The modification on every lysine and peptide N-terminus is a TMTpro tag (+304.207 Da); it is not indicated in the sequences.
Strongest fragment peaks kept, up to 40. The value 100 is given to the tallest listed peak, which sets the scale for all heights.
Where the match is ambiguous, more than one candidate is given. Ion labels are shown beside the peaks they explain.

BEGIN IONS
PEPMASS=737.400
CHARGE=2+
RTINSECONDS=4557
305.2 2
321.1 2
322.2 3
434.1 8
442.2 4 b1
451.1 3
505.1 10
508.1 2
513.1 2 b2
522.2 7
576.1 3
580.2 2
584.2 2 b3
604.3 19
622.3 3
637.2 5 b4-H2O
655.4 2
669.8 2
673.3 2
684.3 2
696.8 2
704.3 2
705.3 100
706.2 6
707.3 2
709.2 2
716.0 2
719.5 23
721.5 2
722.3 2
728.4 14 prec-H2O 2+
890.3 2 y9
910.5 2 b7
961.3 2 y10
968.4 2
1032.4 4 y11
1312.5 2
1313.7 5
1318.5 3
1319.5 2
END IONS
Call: HAAAALAAM[+15.9949]NGR
Estimated confidence: highly likely, 90%
Other contenders: n/a
Modifications: oxidation on M9
Calculated mass: 1472.7843 Da
Matched intensity: 14%
Cleavages seen: 4 of 11
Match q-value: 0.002
Source protein: Cytotoxic granule associated RNA binding protein TIA1 (Tia1, P52912)
Position in protein: 58-69
Measured neutral mass: 1472.785 Da
Stretches of unproven order: A4-A7, A8-R12

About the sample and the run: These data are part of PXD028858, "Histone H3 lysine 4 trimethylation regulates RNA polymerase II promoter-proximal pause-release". The sample was prepared from Mus musculus. Cell lysates immunoprecipitated with anti-RNAPII (8WG16) or IgG, on-bead trypsin/LysC digestion, TMTpro labelling, pooled, high-pH reversed-phase fractionation into 4 fractions plus unfractionated; nanoAcquity LC on Orbitrap Fusion Lumos. Sample conditions: strain: E14 embryonic stem cells, DPY30-mAID; material: cells; extract: immunoprecipitate; mixed conditions: vehicle (DMSO) 0 h and auxin 8 h; anti-RNA polymerase II and IgG control pull-downs. Digestion of the proteins employed trypsin. Spectra were recorded on Orbitrap Fusion Lumos using CID fragmentation. Fragments were measured at unit resolution, so match them within 0.5 m/z.